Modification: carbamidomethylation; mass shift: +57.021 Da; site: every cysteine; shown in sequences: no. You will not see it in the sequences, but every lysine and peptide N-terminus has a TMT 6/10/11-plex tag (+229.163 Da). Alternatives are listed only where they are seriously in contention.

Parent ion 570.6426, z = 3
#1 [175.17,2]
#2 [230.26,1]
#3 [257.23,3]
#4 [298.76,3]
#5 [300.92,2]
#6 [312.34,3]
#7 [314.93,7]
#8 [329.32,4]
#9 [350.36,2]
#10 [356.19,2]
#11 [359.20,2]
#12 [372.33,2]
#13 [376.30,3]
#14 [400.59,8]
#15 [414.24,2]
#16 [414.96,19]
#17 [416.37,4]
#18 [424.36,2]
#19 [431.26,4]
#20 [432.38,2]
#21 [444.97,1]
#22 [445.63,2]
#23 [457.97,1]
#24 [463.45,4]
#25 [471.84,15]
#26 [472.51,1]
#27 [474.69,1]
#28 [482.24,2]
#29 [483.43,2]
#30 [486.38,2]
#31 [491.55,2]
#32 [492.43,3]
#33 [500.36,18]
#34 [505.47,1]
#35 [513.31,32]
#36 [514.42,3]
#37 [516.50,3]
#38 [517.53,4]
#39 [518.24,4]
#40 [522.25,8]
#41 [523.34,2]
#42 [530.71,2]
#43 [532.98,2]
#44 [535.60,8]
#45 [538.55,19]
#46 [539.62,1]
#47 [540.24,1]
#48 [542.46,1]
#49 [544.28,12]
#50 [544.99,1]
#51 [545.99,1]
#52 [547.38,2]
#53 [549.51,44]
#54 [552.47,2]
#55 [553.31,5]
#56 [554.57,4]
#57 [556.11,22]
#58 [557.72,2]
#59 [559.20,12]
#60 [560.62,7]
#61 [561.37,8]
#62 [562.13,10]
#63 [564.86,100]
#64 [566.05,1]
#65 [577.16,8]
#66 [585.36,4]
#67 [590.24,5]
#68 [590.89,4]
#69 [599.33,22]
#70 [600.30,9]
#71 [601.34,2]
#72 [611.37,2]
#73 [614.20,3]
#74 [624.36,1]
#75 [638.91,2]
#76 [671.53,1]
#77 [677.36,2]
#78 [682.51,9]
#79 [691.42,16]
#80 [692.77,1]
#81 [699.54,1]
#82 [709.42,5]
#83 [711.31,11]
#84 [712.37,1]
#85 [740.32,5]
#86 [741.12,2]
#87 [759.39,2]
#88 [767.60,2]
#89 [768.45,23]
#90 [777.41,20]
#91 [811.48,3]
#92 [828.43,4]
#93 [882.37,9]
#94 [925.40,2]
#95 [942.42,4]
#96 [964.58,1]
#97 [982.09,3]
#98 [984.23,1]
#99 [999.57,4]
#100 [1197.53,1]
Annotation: y3 +PGR = 329.32 | y4 +S = 416.37 | y5 +P = 513.31 | y6 +T = 614.20 | y7 +P = 711.31 | y7++ = 356.19 | y9 +NG = 882.37 | b5 = 828.43 | b5++ = 414.96 | b6 +N = 942.42 | b6++ = 471.84 | b7 +G = 999.57 | b7++ = 500.36 | b9++ +PT = 599.33 | b11++ +PS = 691.42 | b3-NH3 = 611.37 | b5-NH3 = 811.48 | b11-H2O++ or b4-NH3 = 682.51 | y8 or b13++ = 768.45 | p-H2O+++ = 564.86 | y5 13C = 514.42 | y7 13C = 712.37
Match: RLEAENGPTPSPGR
ID confidence: secure
Could also be: none
PTMs: only the fixed ones; Calculated monoisotopic mass: 1708.9059 Da; Precursor error: +0.0 ppm; Bonds covered: 7 of 13; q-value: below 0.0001; Protein match: 3',5'-cyclic-AMP phosphodiesterase 4A (Pde4a, O89084); Protein positions: 102-115; Stretches of unproven order: R1-E5, P12-R14

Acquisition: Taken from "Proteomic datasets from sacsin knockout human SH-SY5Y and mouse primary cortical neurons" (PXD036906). The analysed material came from Mus musculus. Protease for the digest: trypsin. Dissociation method: CID. Low-resolution MS/MS; allow 0.5 m/z on fragment masses.